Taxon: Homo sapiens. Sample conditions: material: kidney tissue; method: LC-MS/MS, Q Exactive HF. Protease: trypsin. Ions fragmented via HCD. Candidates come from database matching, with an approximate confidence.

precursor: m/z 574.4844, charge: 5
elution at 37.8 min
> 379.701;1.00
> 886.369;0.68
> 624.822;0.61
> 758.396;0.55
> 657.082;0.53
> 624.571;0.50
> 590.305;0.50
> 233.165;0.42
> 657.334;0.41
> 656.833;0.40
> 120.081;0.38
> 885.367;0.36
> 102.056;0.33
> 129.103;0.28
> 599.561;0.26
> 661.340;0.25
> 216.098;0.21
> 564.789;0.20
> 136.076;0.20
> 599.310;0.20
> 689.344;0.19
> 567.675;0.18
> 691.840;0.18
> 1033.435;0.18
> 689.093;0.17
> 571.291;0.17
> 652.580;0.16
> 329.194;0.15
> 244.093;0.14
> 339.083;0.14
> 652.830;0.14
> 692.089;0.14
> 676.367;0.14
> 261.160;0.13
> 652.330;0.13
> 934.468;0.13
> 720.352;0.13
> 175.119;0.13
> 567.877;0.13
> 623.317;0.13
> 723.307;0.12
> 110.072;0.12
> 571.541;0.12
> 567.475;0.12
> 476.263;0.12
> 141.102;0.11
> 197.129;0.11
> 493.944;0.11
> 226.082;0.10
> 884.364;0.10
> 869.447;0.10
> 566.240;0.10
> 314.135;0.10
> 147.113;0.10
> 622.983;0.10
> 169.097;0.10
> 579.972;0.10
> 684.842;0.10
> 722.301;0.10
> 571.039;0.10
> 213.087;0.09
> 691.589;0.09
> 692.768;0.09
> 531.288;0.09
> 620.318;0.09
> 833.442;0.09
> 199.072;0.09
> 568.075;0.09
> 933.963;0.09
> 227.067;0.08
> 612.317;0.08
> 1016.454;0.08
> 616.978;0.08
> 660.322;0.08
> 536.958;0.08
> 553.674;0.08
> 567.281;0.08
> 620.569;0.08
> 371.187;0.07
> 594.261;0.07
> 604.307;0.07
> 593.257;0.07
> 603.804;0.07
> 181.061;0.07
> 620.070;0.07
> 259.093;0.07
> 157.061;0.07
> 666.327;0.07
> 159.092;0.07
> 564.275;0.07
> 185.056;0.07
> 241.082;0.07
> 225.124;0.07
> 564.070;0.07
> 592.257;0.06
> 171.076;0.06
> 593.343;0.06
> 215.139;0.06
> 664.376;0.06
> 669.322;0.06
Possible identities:
#1 NEETLREEEEEKKQLSHPANFGPR picked at isotope +1 - fairly confident, 90%
Chemical formula: C121H191N37O44
Calculated monoisotopic mass: 2866.3846 Da
Intensity explained: 31%
Protein: Small ribosomal subunit protein mS25 (MRPS25, P82663)
Species: Homo sapiens
Observed mass: 2867.386 Da (M+1 peak)
Labelled peaks: 102.06 immonium E | 110.07 immonium H | 120.08 immonium F | 175.12 y1 | 216.10 a2 | 226.08 b2-H2O | 227.07 b2-NH3 | 244.09 b2 | 329.19 y3 | 371.19 y7-NH3 2+ | 379.70 y7 2+ | 476.26 y4 | 493.94 y13 3+ | 536.96 y14 3+ | 579.97 y15 3+ | 590.31 y5 | 603.80 y11-NH3 2+ | 604.31 y11-NH3 2+ 13C | 612.32 y11 2+ | 622.98 y16 3+ | 623.32 y16 3+ 13C | 661.34 y6 | 676.37 y12 2+ | 758.40 y7 | 869.45 y15 2+